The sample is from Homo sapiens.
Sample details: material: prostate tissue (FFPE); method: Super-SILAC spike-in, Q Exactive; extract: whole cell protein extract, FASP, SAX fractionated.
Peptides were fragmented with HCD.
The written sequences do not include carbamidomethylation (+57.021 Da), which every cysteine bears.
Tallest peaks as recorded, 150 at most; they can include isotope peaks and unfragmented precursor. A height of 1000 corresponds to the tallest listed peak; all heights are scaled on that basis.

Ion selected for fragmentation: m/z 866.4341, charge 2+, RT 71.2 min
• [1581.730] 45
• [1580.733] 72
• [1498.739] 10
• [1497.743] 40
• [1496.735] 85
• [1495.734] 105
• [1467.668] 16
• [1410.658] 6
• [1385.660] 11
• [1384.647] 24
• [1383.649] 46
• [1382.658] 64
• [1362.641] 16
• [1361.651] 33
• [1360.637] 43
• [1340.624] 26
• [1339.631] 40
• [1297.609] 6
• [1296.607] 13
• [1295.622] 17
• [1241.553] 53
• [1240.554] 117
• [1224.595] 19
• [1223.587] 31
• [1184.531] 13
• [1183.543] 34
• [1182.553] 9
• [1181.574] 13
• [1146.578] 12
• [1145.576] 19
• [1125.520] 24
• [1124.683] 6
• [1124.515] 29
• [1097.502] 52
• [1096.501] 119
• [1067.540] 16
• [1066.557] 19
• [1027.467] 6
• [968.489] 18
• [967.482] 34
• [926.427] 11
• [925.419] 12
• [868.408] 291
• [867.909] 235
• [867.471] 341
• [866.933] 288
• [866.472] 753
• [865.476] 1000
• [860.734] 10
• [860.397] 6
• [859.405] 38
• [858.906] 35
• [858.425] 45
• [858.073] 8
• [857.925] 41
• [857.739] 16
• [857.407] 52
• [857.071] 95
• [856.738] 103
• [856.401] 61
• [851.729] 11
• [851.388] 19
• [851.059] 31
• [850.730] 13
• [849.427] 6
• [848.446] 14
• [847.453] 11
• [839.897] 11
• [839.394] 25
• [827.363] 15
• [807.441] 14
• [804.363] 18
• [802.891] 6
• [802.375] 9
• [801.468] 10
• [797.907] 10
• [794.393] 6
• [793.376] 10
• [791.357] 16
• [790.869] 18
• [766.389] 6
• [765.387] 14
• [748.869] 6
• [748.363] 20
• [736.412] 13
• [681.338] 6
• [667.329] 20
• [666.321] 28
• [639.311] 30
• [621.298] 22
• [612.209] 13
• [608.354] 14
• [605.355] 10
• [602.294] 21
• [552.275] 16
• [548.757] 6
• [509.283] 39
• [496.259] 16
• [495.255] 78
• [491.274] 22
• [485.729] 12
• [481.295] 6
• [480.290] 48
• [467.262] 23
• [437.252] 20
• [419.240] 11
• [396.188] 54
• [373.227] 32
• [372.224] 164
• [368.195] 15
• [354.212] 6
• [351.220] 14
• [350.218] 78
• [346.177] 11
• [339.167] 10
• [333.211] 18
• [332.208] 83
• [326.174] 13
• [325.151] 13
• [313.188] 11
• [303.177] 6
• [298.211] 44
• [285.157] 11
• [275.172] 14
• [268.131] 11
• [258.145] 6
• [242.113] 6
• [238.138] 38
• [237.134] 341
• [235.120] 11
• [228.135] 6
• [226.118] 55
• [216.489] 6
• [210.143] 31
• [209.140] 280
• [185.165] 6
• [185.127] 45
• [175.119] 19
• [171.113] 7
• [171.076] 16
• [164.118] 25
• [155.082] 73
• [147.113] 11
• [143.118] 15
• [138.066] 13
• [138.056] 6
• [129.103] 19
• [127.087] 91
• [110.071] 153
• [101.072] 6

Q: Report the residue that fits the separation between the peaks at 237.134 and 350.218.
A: Difference 113.084, in line with leucine or isoleucine (L/I) (residue mass 113.084).

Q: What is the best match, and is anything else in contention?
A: HVISNDVCAQVHPQK [0.99]

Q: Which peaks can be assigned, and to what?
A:
ion	m/z
b2+	237.13
a2+	209.14
y3+	372.22
imm H	110.07
y13+	1495.73
y13+ iso1	1496.74
b3-H2O+	332.21
b3+	350.22
y12+	1382.66
int PQ	226.12
prec-NH3++ iso1	858.43
b12+	1360.64
prec-NH3++	857.93
y13+ iso2	1497.74
y4+	509.28
b2+ iso1	238.14
y8+	967.48
b12+ iso1	1361.65
y3+ iso1	373.23
b11+	1223.59
a2+ iso1	210.14
y11-H2O++	639.31
b10+	1124.52
b6+	666.32
b10+ iso1	1125.52
y4-H2O+	491.27
b6+ iso1	667.33
y13++	748.36
b4+	437.25
b11+ iso1	1224.60
y1-H2O+	129.10
y9+	1066.56
b3-H2O+ iso1	333.21
y8+ iso1	968.49
y11+	1295.62
b7+	765.39
b3+ iso1	351.22
y7+	807.44
y5+	608.35
y2+	275.17
y10+	1181.57
y6+	736.41
b8+	925.42
int HP	235.12
y1+	147.11
b4-H2O+	419.24
b8+ iso1	926.43
b14++	793.38
y13+ iso3	1498.74
y14++	797.91
y3-H2O+	354.21
imm Q	101.07
y13++ iso1	748.87
b7+ iso1	766.39
int QV	228.14
y2-NH3+	258.15

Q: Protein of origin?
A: Prostate-specific antigen (KLK3, P07288), residues 177 to 191.